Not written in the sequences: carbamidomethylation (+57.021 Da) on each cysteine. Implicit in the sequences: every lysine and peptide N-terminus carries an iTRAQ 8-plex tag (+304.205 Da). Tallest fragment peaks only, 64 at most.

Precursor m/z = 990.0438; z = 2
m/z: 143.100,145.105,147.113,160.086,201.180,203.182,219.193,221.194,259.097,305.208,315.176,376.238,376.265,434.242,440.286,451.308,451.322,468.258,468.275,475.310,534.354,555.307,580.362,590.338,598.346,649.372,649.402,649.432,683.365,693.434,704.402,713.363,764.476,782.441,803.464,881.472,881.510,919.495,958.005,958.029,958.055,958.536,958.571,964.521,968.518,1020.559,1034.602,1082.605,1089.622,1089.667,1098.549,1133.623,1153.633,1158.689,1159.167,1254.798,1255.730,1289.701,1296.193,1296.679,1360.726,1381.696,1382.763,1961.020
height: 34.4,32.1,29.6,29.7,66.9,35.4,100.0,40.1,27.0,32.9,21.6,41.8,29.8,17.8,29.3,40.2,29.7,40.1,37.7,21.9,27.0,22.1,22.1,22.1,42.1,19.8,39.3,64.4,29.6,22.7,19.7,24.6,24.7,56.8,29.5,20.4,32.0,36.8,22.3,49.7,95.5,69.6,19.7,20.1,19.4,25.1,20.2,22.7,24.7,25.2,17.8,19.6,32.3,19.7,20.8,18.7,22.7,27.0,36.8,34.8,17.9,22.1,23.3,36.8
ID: YSQVVSNALDM(ox)K
Posterior probability: 99%
Runners-up: none
PTMs: oxidation on M11 | Monoisotopic mass: 1978.0655 Da | Error: +3.8 ppm | Bonds covered: 9 of 11 | Observed mass: 1978.073 Da | Residues the ladder does not order: N7-A8, L9-D10
Ions assigned:
mz,ion
782.441,b4
598.346,y2
468.275,b1
1153.633,b8
881.510,b5
451.322,y1
683.365,b3
440.286,a1
534.354,y2-CH4SO
555.307,b2
968.518,b6

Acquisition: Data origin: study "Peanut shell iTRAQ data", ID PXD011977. This sample is of Arachis hypogaea origin. Experimental condition: run type: fraction series; material: shell; extract: high-pH reversed-phase peptide fraction; itraq channels: mixed treatment conditions. Proteolysis: trypsin. Run on TripleTOF 5600.